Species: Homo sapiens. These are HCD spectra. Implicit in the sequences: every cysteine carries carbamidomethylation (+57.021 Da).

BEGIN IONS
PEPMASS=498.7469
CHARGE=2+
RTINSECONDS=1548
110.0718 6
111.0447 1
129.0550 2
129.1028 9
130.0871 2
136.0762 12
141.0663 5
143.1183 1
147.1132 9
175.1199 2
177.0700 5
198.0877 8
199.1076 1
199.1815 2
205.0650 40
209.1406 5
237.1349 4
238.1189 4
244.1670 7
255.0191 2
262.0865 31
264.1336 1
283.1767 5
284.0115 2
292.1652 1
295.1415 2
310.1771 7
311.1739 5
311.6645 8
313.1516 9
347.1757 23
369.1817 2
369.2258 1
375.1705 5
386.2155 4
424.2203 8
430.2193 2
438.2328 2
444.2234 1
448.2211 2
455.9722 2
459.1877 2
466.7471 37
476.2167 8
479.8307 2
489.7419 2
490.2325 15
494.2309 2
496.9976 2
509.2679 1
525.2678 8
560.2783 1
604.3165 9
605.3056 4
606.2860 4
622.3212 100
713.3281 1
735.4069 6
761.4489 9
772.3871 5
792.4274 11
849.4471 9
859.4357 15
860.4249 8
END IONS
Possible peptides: {"M[Oxidation]GGIPTNYK": "near certain"}
Chemical formula: C43H69N11O14S | Calculated monoisotopic mass: 995.4746 Da | Mass error: +4.6 ppm | Matched intensity: 77% | Cleavages seen: 8 of 8 | Source protein: Succinate dehydrogenase [ubiquinone] flavoprotein subunit, mitochondrial (SDHA, P31040) | Order not fixed by the main ion series: none
Fragment matches:
622.32: y5
205.07: b2
466.75: parent-CH4SO²⁺
262.09: b3
347.18: a4
490.23: parent-NH3²⁺
136.08: Imm-Y
792.43: y7
604.32: y5-H2O
313.15: PTN internal
849.45: y8
129.10: y1-H2O
147.11: y1
424.22: y3
198.09: b3-CH4SO
476.22: PTNY internal
311.66: y5²⁺
525.27: y4
310.18: y2
735.41: y6
177.07: a2
375.17: b4
141.07: b2-CH4SO
311.17: b4-CH4SO
130.09: y1-NH3
295.14: PTN-H2O internal
489.74: parent-H2O²⁺
199.11: PT internal
292.17: y2-H2O